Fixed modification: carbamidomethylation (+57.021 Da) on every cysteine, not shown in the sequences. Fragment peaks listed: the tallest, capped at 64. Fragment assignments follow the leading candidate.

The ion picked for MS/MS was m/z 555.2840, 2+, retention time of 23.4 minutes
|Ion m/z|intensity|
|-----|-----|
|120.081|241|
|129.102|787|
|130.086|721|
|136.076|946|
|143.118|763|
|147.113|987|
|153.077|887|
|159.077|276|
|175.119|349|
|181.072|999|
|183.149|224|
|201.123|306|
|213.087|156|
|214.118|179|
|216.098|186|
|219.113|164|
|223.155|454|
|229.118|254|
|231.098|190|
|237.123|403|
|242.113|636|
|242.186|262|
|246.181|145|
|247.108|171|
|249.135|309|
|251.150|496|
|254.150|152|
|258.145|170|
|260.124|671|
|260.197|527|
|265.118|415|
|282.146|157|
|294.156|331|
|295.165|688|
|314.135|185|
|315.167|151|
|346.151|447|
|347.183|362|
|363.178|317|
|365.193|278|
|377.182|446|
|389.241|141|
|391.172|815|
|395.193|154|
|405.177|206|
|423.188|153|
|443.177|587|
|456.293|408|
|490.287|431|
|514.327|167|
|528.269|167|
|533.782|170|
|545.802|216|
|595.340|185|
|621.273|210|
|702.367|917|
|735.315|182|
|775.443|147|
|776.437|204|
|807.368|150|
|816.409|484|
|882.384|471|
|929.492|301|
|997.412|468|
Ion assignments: 147.113 y(1) +K, 260.197 y(2) +L, 389.241 y(3) +E, 490.287 y(4) +T, 702.367 y(6) +PD, 816.409 y(7) +N, 929.492 y(8) +L, 181.072 b(1) +[Carbamyl]-H, 294.156 b(2) +L, 129.102 y(1)-H2O, 130.086 y(1)-NH3, 242.186 y(2)-H2O, 391.172 b(3)-NH3, 153.077 a(1), 314.135 int PDT, 443.177 int PDTE
Candidates, best first:
1. [Carbamyl]-HLNPDTELK 0.99
Mods: carbamylation on the N-terminus
Mass error: +1.9 ppm
Cleavages seen: 7 of 8
Precursor neutral mass: 1108.553 Da

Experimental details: Sampled organism(s): Homo sapiens. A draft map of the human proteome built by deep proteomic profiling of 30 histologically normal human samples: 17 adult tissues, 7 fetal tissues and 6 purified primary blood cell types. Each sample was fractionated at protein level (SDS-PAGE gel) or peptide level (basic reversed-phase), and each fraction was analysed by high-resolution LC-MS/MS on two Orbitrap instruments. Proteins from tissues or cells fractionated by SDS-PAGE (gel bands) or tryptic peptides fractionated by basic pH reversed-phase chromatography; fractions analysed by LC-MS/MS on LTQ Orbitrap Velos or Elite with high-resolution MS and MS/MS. Conditions of this sample: clinical group: histologically normal; time: adult; material: monocytes; extract: basic reversed-phase peptide fractionation; method: basic reversed-phase fractionation, LTQ Orbitrap Elite; fraction: 14. Enzyme used for proteolysis: trypsin. Fragmentation technique: HCD.